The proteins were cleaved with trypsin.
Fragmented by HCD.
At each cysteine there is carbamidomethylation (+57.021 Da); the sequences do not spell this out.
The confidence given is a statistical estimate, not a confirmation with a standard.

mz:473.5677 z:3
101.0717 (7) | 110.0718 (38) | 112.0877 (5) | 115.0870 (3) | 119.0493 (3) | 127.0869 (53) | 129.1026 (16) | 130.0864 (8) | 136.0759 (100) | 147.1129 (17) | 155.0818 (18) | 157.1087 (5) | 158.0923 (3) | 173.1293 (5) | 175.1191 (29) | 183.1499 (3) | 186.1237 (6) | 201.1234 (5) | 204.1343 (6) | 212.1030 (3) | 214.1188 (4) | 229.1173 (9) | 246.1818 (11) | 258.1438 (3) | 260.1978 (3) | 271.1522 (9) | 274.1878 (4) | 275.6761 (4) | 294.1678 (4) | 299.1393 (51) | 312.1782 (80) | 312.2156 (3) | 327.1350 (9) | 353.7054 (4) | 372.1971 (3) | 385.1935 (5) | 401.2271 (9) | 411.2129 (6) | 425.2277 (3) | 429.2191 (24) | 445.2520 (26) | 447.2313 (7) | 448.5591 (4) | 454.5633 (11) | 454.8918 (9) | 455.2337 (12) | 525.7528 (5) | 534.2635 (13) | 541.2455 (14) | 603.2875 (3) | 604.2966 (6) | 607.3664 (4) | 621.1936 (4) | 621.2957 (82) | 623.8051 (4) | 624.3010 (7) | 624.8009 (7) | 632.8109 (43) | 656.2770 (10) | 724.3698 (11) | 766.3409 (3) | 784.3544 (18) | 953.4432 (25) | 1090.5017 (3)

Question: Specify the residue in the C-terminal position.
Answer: R, that is, arginine.

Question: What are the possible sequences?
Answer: GPGGRPLQDGGDHR (high)

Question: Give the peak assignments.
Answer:
- 101.0717: immonium Q
- 110.0718: immonium H
- 112.0877: immonium R-NH3
- 127.0869: a2
- 155.0818: b2
- 157.1087: y1-H2O
- 158.0923: y1-NH3
- 175.1191: y1
- 212.1030: b3
- 271.1522: GGR internal
- 294.1678: y2-H2O
- 312.1782: y2
- 425.2277: b5
- 454.5633: y13³⁺
- 541.2455: y5
- 604.2966: y11²⁺
- 623.8051: y12-H2O²⁺
- 624.3010: y12-NH3²⁺
- 624.8009: y12-NH3²⁺ iso1
- 632.8109: y12²⁺
- 656.2770: y6
- 1090.5017: b12-NH3
Apparently also in the isolation window: YYSSSANR, charge 2, m/z 474.22; its peaks: b2 327.1350, y4 447.2313, y5 534.2635, y6 621.2957, y7 784.3544